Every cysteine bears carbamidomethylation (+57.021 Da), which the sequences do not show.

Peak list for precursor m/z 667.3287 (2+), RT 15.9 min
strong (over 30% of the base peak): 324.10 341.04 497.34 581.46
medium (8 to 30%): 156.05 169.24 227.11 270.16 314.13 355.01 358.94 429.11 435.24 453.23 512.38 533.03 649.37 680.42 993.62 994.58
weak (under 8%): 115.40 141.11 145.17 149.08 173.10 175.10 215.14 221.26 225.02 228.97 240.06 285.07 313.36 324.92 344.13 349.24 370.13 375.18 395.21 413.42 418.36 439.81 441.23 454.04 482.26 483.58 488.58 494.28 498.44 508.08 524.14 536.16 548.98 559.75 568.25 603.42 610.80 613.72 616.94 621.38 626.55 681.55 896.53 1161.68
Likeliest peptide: TAPAPTDPAHAER - 99%
Modifications: none; Intensity explained: 46%; Backbone bonds with an ion: 9 of 12; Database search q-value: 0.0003; Order not shown by the fragments: T6-D7, P8-A9, A11-E12
Ions assigned:
175.10 y1
375.18 y3
512.38 y4
680.42 y6
896.53 y8
993.62 y9
497.34 y9++
533.03 y10++
1161.68 y11
581.46 y11++
616.94 y12++
173.10 b2
270.16 b3
494.28 y4-H2O
145.17 a2
313.36 a4
341.04 y6++ or b4
681.55 y6 13C
994.58 y9 13C

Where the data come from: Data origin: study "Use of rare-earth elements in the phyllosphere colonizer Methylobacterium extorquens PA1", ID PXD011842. The biological material was derived from Methylorubrum extorquens PA1. Experimental condition: strain: PA1; material: bacterial cells. The digesting enzyme was trypsin. MS instrument: Orbitrap Fusion | fragmentation: HCD. Fragments were measured at unit resolution, so match them within 0.5 m/z.